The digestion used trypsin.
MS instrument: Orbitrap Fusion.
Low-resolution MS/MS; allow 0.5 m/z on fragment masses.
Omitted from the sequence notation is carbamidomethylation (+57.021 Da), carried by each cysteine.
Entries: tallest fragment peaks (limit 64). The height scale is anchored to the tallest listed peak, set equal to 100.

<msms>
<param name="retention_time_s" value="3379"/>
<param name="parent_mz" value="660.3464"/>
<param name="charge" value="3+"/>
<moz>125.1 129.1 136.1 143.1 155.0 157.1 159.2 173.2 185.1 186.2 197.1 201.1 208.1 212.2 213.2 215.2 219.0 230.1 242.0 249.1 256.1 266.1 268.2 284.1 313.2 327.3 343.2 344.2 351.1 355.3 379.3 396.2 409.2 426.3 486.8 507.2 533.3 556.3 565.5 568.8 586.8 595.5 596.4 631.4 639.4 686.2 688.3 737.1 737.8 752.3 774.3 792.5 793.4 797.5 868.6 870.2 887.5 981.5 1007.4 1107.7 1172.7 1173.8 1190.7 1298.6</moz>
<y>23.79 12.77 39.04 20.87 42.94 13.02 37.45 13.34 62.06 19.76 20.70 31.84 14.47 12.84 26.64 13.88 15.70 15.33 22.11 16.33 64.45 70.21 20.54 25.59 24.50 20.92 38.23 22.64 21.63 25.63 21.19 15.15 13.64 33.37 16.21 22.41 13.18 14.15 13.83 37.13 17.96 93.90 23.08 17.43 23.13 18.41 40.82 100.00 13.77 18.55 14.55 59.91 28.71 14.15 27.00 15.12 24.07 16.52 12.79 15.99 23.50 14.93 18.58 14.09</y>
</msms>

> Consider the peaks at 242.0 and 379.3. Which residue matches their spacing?
A gap of 137.3 fits histidine (H), residue mass 137.1.

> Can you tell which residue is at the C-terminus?
Arginine (R)

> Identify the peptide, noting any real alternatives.
AAVHQPWPGLIEAYRDR, probability 99%

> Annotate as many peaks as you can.
125.1 = b2-H2O | 136.1 = immonium Y | 143.1 = b2 | 157.1 = y1-H2O | 159.2 = immonium W | 242.0 = b3 | 379.3 = b4 | 507.2 = b5 | 595.5 = y10²⁺ | 686.2 = b13²⁺ | 688.3 = y11²⁺ | 737.1 = y12²⁺ | 887.5 = b8

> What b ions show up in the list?
b2, b3, b4, b5, b8 and b13.

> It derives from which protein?
Threonine synthase (thrC, A0R220), residues 6 to 22.

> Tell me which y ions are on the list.
y10, y11 and y12.